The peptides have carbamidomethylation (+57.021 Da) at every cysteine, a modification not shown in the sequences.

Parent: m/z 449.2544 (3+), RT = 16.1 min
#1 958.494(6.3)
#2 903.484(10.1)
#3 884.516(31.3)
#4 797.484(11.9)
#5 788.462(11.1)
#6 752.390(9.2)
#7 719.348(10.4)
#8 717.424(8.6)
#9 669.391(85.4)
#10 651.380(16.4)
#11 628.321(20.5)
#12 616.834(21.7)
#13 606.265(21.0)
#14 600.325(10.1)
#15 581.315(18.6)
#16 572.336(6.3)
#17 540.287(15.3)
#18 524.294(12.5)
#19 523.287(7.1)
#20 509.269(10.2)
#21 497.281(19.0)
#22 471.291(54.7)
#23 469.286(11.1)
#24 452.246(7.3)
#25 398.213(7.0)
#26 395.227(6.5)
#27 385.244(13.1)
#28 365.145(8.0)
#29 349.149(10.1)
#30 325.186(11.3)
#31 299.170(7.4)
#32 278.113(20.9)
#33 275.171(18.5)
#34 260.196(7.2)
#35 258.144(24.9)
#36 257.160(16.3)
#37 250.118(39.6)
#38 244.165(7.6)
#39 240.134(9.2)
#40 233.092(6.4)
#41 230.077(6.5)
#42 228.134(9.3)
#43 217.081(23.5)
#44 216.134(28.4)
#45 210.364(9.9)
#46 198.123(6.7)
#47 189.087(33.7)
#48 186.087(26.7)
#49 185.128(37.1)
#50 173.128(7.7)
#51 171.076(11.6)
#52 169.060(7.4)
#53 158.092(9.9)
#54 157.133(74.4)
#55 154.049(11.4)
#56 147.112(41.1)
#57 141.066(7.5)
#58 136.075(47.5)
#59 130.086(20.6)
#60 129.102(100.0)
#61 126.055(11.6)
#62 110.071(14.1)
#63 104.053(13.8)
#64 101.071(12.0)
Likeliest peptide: LANYSKPTPVQK
Est. probability: 0.99
Mods: none
Error: +0.9 ppm
Share of listed intensity explained: 70%
Cleavages seen: 10 of 11
Protein: RNA helicase (LOC116291799, A0A6P8HGB7)
Protein positions: 205-216
Precursor neutral mass: 1344.741 Da
Stretches of unproven order: P9-V10
Fragment matches: 101.071 imm(Q), 129.102 y1-18, 130.086 y1-17, 136.075 imm(Y), 147.112 y1, 157.133 a2, 158.092 int AN-28, 185.128 b2, 186.087 int AN, 198.123 int SK-18, 216.134 int SK, 228.134 int VQ, 250.118 int NY-28, 257.160 y2-18, 258.144 y2-17, 275.171 y2, 278.113 int NY, 299.170 b3, 325.186 int PVQ, 349.149 int ANY, 365.145 int NYS, 395.227 int PTPV, 471.291 y4, 523.287 int PTPVQ, 524.294 y9^2, 572.336 y5, 581.315 y10^2, 600.325 b11^2, 616.834 y11^2, 651.380 y6-18, 669.391 y6, 797.484 y7, 884.516 y8

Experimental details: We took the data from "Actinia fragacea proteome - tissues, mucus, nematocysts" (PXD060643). Source organism: Actinia fragacea. Conditions of this sample: material: nematocysts; extract: SDT buffer protein extract, trypsin digest. For digestion, trypsin was used. Instrument used: Q Exactive HF.